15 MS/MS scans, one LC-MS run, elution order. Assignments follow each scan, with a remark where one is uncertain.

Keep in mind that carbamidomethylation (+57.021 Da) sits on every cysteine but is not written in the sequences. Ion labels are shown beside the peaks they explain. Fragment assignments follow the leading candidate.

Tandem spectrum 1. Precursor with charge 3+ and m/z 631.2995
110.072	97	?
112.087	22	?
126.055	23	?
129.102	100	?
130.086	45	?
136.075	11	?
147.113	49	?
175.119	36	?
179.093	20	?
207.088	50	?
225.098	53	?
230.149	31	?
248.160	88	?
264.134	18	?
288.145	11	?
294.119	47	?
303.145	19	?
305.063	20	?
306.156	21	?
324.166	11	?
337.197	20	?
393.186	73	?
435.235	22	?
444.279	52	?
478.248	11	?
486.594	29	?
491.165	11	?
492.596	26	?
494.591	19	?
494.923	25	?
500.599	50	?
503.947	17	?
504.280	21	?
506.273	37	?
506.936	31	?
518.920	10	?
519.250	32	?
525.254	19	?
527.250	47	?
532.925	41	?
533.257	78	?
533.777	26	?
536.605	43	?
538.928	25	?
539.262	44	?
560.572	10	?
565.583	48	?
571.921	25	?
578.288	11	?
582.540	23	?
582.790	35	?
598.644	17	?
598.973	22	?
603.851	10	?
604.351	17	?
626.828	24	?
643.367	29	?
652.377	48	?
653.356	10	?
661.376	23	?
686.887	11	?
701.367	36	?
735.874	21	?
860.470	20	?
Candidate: no peptide assigned

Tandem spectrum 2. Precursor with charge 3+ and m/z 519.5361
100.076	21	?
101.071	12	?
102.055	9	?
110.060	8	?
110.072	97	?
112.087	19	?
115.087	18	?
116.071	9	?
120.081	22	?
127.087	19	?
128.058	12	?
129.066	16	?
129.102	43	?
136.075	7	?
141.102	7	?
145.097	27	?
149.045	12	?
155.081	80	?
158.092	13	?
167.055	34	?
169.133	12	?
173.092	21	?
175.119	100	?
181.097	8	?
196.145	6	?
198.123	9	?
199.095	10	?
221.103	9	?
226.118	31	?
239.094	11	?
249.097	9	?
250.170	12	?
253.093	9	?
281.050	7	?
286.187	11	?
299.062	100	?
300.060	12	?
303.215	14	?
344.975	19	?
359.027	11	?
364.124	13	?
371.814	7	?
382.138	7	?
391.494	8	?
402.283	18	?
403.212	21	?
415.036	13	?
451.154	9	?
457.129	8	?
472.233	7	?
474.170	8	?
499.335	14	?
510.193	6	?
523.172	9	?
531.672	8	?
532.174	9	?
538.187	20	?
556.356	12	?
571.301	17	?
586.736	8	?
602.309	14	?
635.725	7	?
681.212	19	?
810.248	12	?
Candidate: no reliable match

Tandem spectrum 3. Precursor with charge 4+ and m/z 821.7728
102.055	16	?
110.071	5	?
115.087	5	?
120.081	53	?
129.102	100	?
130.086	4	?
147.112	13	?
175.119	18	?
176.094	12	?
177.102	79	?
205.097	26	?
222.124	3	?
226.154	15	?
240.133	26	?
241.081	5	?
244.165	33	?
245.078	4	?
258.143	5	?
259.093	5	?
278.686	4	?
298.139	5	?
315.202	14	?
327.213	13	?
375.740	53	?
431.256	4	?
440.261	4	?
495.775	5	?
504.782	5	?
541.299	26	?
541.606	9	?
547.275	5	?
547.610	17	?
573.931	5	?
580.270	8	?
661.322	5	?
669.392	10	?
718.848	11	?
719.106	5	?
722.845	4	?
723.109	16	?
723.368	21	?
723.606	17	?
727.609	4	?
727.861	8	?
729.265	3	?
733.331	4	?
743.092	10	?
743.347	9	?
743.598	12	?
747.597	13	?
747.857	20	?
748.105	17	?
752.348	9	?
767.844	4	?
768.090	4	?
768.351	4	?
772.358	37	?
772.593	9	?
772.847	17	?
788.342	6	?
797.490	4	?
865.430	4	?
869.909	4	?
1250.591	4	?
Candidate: not identified

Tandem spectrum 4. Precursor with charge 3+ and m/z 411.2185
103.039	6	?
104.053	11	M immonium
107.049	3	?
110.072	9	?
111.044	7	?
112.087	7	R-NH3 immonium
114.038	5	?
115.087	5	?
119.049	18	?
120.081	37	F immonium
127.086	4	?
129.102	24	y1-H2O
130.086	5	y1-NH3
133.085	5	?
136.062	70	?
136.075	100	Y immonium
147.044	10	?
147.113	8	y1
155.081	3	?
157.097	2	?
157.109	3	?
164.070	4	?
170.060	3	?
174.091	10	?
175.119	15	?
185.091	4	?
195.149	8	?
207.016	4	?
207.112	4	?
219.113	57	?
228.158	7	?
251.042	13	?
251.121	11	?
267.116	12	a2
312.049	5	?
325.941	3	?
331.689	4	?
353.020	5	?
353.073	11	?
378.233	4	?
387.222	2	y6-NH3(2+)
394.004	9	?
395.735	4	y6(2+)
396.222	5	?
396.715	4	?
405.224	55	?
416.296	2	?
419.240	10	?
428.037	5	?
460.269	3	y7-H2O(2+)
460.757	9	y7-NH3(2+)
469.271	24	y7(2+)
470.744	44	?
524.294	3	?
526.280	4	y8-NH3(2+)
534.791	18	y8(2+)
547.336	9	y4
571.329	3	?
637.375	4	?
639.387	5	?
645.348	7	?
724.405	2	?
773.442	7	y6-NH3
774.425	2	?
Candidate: YMFSRPFRK, probable
Modifications: none
Intensity explained: 37%
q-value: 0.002
Protein: Large ribosomal subunit protein eL21 (RPL21, P46778)
Species: Homo sapiens

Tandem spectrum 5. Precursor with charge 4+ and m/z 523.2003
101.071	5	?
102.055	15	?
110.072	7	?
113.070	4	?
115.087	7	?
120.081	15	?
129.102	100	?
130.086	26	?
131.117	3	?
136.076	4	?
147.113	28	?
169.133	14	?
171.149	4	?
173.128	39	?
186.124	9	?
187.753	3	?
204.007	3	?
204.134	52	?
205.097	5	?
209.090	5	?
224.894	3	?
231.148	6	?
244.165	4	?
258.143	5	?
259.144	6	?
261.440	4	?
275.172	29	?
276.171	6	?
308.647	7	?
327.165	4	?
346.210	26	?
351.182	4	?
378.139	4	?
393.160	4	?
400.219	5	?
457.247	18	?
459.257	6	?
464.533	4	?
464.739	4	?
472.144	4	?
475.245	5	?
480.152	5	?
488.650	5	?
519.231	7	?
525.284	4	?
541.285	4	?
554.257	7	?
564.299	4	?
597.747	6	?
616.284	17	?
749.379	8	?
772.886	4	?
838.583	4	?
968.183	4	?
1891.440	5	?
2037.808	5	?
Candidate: no reliable match

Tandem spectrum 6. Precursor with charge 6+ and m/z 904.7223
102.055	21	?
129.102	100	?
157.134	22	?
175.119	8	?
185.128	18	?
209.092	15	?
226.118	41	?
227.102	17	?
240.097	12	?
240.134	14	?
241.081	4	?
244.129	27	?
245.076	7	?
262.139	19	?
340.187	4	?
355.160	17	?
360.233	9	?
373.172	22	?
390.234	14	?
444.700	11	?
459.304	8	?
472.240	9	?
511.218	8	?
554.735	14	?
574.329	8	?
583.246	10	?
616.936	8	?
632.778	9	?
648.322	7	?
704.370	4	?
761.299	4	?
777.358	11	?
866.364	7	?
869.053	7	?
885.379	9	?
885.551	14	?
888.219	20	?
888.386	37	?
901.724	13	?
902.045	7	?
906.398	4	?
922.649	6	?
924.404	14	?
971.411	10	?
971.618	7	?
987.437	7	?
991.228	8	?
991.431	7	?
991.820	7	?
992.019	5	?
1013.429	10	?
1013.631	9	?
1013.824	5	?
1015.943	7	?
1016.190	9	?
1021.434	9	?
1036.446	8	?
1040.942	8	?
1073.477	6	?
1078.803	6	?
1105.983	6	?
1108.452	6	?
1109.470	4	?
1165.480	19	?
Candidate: none found

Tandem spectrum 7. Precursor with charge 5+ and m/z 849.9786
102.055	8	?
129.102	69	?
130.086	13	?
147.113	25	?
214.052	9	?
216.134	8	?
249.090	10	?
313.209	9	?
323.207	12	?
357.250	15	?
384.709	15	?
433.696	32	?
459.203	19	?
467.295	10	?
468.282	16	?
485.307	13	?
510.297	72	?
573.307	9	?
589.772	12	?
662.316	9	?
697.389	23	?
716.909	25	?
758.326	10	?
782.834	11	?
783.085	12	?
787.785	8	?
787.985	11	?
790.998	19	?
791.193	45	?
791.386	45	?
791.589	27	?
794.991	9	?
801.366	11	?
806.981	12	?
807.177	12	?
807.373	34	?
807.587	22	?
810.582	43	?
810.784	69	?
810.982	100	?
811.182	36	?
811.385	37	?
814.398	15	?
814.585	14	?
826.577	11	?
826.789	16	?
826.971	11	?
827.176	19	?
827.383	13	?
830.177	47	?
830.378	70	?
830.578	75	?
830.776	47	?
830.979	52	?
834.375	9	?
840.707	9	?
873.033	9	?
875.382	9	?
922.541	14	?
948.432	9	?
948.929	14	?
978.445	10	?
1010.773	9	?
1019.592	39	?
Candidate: not identified

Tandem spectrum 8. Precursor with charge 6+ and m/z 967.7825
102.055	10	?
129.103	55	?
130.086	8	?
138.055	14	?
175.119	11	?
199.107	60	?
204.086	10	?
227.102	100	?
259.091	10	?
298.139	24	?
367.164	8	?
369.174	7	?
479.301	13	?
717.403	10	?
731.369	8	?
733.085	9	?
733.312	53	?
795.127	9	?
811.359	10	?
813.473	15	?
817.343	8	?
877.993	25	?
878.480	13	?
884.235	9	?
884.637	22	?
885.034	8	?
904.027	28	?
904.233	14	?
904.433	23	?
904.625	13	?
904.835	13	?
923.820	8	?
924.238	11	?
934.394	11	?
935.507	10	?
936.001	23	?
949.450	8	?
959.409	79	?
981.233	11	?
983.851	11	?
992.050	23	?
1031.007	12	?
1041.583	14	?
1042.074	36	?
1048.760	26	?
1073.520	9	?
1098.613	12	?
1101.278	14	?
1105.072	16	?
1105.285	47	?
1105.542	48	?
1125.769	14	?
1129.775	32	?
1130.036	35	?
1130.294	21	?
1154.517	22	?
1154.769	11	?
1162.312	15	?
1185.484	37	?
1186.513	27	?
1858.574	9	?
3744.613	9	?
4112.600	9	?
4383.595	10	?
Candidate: none found

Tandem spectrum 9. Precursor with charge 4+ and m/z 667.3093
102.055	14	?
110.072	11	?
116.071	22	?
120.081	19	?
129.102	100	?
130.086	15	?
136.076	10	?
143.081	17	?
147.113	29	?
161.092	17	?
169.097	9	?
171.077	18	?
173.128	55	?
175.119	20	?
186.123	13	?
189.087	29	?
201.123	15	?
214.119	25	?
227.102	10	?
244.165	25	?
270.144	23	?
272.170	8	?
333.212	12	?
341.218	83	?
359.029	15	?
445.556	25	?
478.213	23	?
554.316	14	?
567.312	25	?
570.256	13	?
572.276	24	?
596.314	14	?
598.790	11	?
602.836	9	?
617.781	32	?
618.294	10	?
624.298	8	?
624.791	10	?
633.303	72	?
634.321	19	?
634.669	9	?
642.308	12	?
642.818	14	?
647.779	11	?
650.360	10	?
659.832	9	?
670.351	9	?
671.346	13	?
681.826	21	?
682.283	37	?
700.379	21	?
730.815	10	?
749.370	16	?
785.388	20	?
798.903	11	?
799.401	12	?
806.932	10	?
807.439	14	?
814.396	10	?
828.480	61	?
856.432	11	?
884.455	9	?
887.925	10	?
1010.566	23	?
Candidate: not identified

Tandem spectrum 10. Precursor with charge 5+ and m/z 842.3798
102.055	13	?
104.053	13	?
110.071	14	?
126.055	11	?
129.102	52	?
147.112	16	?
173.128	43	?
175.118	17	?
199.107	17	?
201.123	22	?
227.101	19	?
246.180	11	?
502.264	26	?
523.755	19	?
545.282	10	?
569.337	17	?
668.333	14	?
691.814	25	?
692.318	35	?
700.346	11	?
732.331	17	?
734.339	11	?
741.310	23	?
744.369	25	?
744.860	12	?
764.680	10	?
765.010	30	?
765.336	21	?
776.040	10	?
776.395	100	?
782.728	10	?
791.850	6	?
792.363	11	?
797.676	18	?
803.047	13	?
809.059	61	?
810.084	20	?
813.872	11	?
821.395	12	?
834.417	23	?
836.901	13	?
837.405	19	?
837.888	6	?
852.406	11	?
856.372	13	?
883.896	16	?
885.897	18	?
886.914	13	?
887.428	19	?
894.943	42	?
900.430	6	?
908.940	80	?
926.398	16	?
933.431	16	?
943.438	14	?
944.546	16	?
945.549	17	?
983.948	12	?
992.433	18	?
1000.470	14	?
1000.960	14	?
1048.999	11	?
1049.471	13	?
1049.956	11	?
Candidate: not identified

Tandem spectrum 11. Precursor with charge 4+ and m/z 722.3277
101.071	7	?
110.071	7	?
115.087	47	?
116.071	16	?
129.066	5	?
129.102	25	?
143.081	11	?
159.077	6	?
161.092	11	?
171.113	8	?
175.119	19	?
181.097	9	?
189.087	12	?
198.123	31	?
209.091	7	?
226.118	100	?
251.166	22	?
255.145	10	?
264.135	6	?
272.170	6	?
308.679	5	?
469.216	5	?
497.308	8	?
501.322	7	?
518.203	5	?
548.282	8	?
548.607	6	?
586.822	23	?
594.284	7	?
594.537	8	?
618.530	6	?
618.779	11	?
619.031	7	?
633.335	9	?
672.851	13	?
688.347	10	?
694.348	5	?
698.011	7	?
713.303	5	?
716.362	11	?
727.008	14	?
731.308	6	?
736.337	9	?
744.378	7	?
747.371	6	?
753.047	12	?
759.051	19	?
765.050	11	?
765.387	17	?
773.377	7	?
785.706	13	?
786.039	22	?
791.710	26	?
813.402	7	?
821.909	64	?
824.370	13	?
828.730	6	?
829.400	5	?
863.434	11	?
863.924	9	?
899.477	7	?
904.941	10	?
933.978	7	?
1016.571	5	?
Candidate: unassigned

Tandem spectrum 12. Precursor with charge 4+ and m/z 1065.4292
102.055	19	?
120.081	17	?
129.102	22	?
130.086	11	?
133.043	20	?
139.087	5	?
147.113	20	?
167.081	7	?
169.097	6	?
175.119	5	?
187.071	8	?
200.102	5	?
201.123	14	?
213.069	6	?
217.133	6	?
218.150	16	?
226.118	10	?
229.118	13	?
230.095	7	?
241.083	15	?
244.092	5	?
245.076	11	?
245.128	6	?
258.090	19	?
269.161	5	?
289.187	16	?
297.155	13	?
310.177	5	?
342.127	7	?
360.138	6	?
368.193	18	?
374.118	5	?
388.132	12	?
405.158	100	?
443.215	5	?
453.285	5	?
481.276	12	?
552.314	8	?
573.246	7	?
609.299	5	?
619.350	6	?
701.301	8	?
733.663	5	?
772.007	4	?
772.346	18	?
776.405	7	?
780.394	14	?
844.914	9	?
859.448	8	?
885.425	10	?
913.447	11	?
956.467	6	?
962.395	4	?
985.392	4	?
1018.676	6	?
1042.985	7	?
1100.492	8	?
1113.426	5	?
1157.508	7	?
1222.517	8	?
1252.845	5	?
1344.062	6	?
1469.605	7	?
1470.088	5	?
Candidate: no reliable match

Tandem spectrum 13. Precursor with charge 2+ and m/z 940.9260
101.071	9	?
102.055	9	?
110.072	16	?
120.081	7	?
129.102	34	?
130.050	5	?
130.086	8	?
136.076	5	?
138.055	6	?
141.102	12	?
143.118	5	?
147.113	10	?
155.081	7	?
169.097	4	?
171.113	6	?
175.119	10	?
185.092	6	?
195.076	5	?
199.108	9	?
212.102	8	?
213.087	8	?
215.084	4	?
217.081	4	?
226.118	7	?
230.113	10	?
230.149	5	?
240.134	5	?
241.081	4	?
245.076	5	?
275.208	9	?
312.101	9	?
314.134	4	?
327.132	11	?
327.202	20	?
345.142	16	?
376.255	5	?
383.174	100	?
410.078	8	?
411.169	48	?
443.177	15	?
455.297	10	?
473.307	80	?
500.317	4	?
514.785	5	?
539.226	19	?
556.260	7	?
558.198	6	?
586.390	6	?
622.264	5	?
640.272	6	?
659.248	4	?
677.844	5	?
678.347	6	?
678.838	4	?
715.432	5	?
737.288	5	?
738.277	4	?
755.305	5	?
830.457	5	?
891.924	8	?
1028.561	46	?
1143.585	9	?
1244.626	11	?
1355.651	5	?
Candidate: no reliable match

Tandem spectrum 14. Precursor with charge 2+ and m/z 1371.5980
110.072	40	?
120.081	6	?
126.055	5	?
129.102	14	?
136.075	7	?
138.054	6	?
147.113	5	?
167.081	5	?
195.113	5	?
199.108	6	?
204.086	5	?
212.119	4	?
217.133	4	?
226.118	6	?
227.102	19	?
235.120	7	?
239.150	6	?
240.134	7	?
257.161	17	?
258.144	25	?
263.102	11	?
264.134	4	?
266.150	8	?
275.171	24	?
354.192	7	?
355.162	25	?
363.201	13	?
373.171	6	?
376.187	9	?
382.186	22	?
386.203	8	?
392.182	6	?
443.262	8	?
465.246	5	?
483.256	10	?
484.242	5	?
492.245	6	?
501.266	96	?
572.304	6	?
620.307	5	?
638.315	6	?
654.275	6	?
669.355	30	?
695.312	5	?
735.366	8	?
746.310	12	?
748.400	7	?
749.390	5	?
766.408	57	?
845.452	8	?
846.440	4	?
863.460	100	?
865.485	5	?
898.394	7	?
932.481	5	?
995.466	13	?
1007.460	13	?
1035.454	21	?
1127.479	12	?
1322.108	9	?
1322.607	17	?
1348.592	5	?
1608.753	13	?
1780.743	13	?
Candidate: no reliable match

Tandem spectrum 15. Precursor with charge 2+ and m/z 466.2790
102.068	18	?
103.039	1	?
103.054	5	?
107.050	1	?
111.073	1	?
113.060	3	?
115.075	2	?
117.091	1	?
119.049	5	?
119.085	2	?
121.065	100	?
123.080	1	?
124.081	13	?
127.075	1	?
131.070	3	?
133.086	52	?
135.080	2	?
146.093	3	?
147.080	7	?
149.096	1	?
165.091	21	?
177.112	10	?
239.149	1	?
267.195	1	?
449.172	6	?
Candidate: not identified

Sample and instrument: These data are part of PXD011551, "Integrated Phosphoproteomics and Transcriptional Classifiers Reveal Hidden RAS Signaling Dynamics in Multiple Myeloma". The sample analysed here came from Homo sapiens. Sample conditions: health: multiple myeloma; strain: AMO-1; extract: phosphopeptide enrichment (Fe3+-IMAC). Protease: trypsin. Fragmentation by HCD; spectra measured on Q Exactive Plus.